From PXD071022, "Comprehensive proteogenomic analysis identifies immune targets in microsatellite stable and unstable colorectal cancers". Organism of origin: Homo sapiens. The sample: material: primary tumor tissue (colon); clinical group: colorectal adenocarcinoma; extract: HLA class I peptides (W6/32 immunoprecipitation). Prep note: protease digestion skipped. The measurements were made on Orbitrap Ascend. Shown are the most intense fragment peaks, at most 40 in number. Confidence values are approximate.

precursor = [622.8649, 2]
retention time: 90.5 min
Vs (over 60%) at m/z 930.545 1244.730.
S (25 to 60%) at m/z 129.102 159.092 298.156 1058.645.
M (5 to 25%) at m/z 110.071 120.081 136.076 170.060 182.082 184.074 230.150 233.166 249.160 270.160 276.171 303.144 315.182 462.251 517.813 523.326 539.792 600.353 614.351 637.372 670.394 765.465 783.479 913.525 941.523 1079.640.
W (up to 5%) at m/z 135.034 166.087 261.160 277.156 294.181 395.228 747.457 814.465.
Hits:
1. WKFLFKTKF [99%]
Modifications: none
Chemical formula: C66H93N13O11
Intensity explained: 57%
Bond coverage: 8 of 8
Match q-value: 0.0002
Protein's organism: Homo sapiens
Precursor neutral mass: 1243.715 Da
Order not fixed by the main ion series: none
Annotation: 166.087 = y1 +F, 294.181 = y2 +K, 395.228 = y3 +T, 523.326 = y4 +K, 670.394 = y5 +F, 783.479 = y6 +L, 930.545 = y7 +F, 1058.645 = y8 +K, 315.182 = b2 +WK, 462.251 = b3 +F, 1079.640 = b8, 276.171 = y2-H2O, 277.156 = y2-NH3, 765.465 = y6-H2O, 913.525 = y7-NH3, 298.156 = b2-NH3, 614.351 = p-NH3 2+, 230.150 = int. KT, 233.166 = int. FL-CO, 261.160 = int. FL, 120.081 = immonium F, 159.092 = immonium W